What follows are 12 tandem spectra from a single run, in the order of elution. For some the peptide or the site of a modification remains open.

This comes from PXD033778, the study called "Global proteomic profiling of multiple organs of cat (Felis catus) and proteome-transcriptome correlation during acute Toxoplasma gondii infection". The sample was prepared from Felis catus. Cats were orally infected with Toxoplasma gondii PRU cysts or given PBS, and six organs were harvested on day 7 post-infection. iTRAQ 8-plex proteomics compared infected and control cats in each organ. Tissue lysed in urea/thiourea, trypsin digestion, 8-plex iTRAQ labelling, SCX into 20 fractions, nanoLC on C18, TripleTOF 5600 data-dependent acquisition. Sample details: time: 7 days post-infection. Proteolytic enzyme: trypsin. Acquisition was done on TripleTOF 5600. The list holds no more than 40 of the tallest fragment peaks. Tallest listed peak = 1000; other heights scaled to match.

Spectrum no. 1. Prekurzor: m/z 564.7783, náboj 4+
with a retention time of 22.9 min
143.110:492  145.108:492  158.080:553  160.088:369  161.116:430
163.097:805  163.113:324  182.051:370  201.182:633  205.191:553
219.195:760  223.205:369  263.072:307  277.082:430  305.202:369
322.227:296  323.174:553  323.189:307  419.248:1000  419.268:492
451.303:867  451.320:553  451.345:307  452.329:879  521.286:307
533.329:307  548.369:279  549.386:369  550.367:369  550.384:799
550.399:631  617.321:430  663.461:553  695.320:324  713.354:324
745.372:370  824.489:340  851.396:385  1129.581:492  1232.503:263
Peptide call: no peptide assigned

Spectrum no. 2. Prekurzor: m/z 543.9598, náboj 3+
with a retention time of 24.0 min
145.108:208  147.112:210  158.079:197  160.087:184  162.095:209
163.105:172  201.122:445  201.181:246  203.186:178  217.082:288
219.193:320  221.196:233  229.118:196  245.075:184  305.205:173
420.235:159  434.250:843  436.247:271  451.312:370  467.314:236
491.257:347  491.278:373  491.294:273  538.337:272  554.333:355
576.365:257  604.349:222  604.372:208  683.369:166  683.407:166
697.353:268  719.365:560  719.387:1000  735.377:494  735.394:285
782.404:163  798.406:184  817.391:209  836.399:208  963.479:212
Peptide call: no confident match

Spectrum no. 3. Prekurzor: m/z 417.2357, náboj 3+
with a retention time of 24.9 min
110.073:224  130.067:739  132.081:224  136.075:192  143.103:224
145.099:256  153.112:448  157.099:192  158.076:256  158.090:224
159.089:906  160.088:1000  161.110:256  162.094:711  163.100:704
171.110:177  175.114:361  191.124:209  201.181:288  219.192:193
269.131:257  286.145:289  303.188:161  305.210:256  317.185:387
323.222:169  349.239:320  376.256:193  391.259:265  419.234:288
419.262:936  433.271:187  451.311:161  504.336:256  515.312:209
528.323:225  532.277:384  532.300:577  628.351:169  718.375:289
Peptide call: unknown

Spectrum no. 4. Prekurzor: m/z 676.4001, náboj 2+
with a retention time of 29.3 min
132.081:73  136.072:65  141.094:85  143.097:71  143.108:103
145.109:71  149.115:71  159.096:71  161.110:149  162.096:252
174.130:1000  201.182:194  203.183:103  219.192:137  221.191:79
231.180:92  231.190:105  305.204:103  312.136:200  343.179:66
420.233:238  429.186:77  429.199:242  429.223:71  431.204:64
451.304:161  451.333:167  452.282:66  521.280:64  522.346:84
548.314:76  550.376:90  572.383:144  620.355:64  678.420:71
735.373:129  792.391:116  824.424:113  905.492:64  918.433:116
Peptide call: unidentified

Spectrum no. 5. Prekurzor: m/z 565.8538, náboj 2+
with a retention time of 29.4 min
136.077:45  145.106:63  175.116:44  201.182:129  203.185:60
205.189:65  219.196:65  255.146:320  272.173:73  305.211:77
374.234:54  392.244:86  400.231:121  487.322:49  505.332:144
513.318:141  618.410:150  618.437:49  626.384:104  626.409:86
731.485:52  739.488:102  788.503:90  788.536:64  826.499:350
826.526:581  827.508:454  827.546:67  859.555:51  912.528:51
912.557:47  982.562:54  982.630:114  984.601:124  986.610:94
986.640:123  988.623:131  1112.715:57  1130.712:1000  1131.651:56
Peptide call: (itraq8)-SLILGAPR
Match confidence: highly likely, 90%
Mods: an iTRAQ 8-plex tag on the N-terminus | Calculated mass: 1129.7126 Da | Bonds covered: 7 of 7
Matched peaks: y1 175.116; y2-NH3 255.146; y2 272.173; tag ion 305.211; b1 392.244; y4 400.231; b2-H2O 487.322; b2 505.332; y5 513.318; b3 618.410; y6 626.409; b4 731.485; y7 739.488; b5 788.503; b6 859.555

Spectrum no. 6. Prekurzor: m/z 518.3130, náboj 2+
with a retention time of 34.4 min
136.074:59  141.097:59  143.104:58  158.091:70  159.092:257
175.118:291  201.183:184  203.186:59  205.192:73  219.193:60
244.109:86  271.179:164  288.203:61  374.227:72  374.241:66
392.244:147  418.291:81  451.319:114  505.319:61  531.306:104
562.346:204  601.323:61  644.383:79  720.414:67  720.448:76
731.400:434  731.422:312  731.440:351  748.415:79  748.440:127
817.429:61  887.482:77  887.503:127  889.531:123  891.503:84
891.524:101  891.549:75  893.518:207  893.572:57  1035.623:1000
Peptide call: (itraq8)-SIGPTTR
Match confidence: about even, 50%
Matched peaks: y1-NH3 158.091; y1 175.118; b1 392.244; b2 505.319; b3 562.346; y6 644.383

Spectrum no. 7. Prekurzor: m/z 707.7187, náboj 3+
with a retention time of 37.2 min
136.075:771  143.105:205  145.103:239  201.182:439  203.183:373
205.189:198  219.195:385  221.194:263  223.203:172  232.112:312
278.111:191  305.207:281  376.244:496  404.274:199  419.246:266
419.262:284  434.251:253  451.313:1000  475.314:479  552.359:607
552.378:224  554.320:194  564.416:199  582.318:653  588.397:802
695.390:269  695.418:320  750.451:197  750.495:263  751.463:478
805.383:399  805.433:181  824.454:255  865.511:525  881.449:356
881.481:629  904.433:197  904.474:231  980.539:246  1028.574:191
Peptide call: (itraq8)-NYLEGVC(cam)VESLTK(itraq8) isolated at M+1
Match confidence: more likely than not, 80%
Matched peaks: imm(Y) 136.075; b1 419.262; y1 451.313; y2 552.359; a2 554.320; b2 582.318; b3 695.390; b4 824.454; b5 881.481; b6 980.539

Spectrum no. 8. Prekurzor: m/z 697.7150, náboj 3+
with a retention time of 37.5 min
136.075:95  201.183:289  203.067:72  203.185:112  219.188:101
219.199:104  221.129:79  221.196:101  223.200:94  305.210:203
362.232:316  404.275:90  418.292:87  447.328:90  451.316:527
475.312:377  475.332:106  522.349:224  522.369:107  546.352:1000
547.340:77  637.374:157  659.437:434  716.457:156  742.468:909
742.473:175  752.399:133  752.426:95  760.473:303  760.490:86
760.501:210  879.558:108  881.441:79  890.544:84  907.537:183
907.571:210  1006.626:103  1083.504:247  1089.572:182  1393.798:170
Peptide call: no confident match

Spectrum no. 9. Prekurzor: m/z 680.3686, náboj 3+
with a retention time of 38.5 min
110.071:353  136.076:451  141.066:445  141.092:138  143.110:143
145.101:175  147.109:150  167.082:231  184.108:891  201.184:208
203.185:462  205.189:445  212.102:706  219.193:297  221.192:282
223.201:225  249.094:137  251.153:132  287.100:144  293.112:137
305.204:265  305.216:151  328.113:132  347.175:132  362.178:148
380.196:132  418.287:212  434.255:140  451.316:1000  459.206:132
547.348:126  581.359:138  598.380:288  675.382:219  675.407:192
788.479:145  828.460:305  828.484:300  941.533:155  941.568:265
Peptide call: no peptide assigned

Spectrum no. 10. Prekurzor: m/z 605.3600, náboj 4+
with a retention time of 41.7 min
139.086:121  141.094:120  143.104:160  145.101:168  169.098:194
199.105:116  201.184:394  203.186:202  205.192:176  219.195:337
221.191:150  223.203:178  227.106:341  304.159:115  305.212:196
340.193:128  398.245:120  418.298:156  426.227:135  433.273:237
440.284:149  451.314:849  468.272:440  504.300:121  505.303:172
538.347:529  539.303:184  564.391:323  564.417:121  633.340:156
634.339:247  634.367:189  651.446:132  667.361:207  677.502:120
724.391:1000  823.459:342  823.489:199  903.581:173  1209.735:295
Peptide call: (itraq8)-YAQGVPAVTGGPIPEILK(itraq8)
Match confidence: highly likely, 90%
Mods: an iTRAQ 8-plex tag on the N-terminus and an iTRAQ 8-plex tag on K18 | Calculated mass: 2417.4144 Da | Bonds covered: 8 of 17
Matched peaks: int PA 169.098; tag ion 305.212; a1 440.284; y1 451.314; b1 468.272; b2 539.303; y2 564.391; b3 667.361; b4 724.391; b5 823.459; y5 903.581; y9-H2O 1209.735

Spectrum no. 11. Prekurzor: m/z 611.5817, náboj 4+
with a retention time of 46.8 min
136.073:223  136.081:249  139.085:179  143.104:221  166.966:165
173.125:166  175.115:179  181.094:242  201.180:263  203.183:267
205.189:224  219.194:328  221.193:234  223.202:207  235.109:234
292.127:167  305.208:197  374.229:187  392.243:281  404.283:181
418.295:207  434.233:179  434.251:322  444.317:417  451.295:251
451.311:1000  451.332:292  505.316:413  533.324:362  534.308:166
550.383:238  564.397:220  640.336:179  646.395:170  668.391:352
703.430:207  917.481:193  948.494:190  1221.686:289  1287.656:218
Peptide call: unidentified

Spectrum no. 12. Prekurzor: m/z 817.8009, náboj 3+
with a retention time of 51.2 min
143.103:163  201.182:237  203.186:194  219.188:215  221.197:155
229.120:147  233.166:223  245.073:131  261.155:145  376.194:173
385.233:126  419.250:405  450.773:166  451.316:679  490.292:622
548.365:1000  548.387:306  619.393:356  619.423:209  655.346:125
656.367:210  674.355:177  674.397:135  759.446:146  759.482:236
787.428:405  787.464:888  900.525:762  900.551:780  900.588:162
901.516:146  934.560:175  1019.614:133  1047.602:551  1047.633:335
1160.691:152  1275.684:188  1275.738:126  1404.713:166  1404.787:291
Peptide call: (itraq8)-LVIEEQSGPFIWIPSK(itraq8)
Match confidence: less likely, 25%
Runners-up: (itraq8)-SEEEK(itraq8)EQRYVIK(itraq8) isolated at M+1 (less likely, 5%)
Matched peaks (top candidate): y1 451.316; b4 759.482; y5 934.560; y6 1047.633; b10 1404.787